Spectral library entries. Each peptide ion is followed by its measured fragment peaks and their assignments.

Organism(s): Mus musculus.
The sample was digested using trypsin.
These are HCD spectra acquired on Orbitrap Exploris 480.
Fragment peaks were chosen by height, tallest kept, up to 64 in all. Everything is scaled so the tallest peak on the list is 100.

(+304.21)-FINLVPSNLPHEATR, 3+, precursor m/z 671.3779
BEGIN PEAKS
x=120.080, rel_int=2, id=imm. F
x=157.097, rel_int=2, id=internal PS-CO
x=166.060, rel_int=1
x=167.081, rel_int=2, id=internal PS-H2O
x=175.118, rel_int=5, id=y(1)
x=185.091, rel_int=3, id=internal PS
x=200.139, rel_int=2, id=internal IN-CO
x=202.081, rel_int=2, id=internal SN
x=207.123, rel_int=3, id=internal PH-CO
x=226.630, rel_int=3
x=226.637, rel_int=13
x=228.134, rel_int=2, id=internal IN
x=230.169, rel_int=2
x=235.118, rel_int=9, id=internal PH
x=271.139, rel_int=1
x=281.123, rel_int=6, id=internal PSN-H2O
x=299.134, rel_int=14, id=internal PSN
x=305.213, rel_int=4, id=tag ion
x=307.155, rel_int=5, id=y(5)^2
x=340.207, rel_int=1
x=347.203, rel_int=6, id=y(3)
x=355.681, rel_int=3, id=y(6)^2
x=364.160, rel_int=6, id=internal PHE
x=366.139, rel_int=2
x=384.222, rel_int=3
x=412.218, rel_int=4, id=internal PSNL
x=424.286, rel_int=6, id=a(1)
x=435.197, rel_int=2, id=internal PHEA
x=451.318, rel_int=2
x=452.281, rel_int=34, id=b(1)
x=476.244, rel_int=4, id=y(4)
x=513.262, rel_int=1
x=518.234, rel_int=1
x=536.244, rel_int=2, id=internal PHEAT
x=537.370, rel_int=2, id=a(2)
x=553.272, rel_int=3
x=561.286, rel_int=2, id=y(10)^2
x=565.365, rel_int=26, id=b(2)
x=613.302, rel_int=4, id=y(5)
x=646.329, rel_int=2, id=internal PSNLPH
x=650.323, rel_int=2
x=651.413, rel_int=8, id=a(3)
x=675.320, rel_int=1
x=678.405, rel_int=4
x=679.407, rel_int=100, id=b(3)
x=693.328, rel_int=5, id=y(6)-NH3
x=710.355, rel_int=39, id=y(6)
x=764.496, rel_int=12, id=a(4)
x=775.371, rel_int=2
x=792.491, rel_int=35, id=b(4)
x=823.438, rel_int=4, id=y(7)
x=846.408, rel_int=2
x=863.563, rel_int=2, id=a(5)
x=864.567, rel_int=2
x=891.560, rel_int=7, id=b(5)
x=937.481, rel_int=5, id=y(8)
x=947.455, rel_int=2
x=1024.512, rel_int=7, id=y(9)
x=1035.484, rel_int=1
x=1086.534, rel_int=1
x=1103.555, rel_int=3, id=y(10)-H2O
x=1104.548, rel_int=6, id=y(10)-NH3
x=1121.566, rel_int=62, id=y(10)
x=1220.633, rel_int=2, id=y(11)
END PEAKS
Posterior probability: 0.99

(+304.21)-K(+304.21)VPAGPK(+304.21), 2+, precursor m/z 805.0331
BEGIN PEAKS
x=144.885, rel_int=6
x=155.183, rel_int=7
x=158.092, rel_int=7
x=175.118, rel_int=16
x=193.096, rel_int=12
x=214.380, rel_int=7
x=222.153, rel_int=7
x=226.631, rel_int=100
x=226.639, rel_int=93
x=230.169, rel_int=11
x=233.180, rel_int=9
x=235.891, rel_int=7
x=248.193, rel_int=10
x=252.851, rel_int=7
x=305.213, rel_int=23, id=tag ion
x=329.955, rel_int=8
x=354.934, rel_int=7
x=388.286, rel_int=19
x=451.317, rel_int=15, id=y(1)
x=495.196, rel_int=7
x=548.371, rel_int=20, id=y(2)
x=602.140, rel_int=7
x=605.389, rel_int=34, id=y(3)
x=618.364, rel_int=12
x=648.805, rel_int=11
x=649.212, rel_int=8
x=676.852, rel_int=7
x=681.465, rel_int=9
x=709.519, rel_int=15, id=a(1)
x=725.626, rel_int=8
x=737.513, rel_int=80, id=b(1)
x=761.390, rel_int=13
x=773.481, rel_int=83, id=y(5)
x=808.587, rel_int=15, id=a(2)
x=836.581, rel_int=73, id=b(2)
x=846.349, rel_int=18
x=872.548, rel_int=19, id=y(6)
x=976.677, rel_int=11, id=a(4)
x=1004.673, rel_int=12, id=b(4)
x=1061.695, rel_int=9, id=b(5)
x=1195.024, rel_int=8
x=1305.841, rel_int=9
x=1379.899, rel_int=11
x=1430.594, rel_int=8
x=1437.650, rel_int=8
x=1447.928, rel_int=19
x=1448.618, rel_int=11
x=1448.922, rel_int=39
x=1451.635, rel_int=8
x=1451.933, rel_int=28
x=1452.929, rel_int=31
x=1453.632, rel_int=11
x=1453.936, rel_int=48
x=1454.640, rel_int=11
x=1470.797, rel_int=7
END PEAKS
Posterior probability: 0.90